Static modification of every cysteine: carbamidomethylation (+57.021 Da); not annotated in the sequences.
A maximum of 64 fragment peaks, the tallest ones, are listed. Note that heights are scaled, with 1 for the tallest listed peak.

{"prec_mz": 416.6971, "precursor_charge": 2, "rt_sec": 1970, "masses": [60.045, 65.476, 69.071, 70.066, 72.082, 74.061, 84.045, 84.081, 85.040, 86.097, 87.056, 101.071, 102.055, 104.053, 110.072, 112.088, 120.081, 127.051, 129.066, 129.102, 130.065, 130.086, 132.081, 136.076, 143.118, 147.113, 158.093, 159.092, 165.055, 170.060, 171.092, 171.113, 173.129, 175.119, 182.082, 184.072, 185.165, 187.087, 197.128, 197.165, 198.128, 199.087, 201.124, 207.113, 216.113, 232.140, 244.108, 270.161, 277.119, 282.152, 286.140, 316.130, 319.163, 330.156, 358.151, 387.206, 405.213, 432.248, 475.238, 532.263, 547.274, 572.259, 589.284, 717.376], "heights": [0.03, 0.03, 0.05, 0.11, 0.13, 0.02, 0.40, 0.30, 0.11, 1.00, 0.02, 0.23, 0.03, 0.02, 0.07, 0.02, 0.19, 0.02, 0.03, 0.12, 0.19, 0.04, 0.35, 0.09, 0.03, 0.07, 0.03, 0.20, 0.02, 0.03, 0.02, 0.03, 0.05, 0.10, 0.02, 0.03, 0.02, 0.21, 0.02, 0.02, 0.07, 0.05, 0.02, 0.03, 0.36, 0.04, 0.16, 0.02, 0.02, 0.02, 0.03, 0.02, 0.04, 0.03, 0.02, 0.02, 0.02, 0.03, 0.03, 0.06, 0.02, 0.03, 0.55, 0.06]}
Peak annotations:
imm(R-NH3) 112.088
y1-NH3 158.093
imm(W) 159.092
y1 175.119
a2 216.113
y2 232.140
b2 244.108
a4 330.156
b4 358.151
y4 475.238
y5 532.263
y6-NH3 572.259
y6 589.284
Possible sequences:
1. GWGGGWGR - confident
Elemental formula: C38H49N13O9
Theoretical neutral mass: 831.3776 Da
Bonds covered: 5 of 7
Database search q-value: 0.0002
Another precursor seems to contribute: IGIDLGDK [z=2] - y1 147.113, b2 171.113, y3 319.163, y4 432.248, y5 547.274, y7 717.376

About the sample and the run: Proteins were digested with trypsin. How were the ions fragmented? By HCD.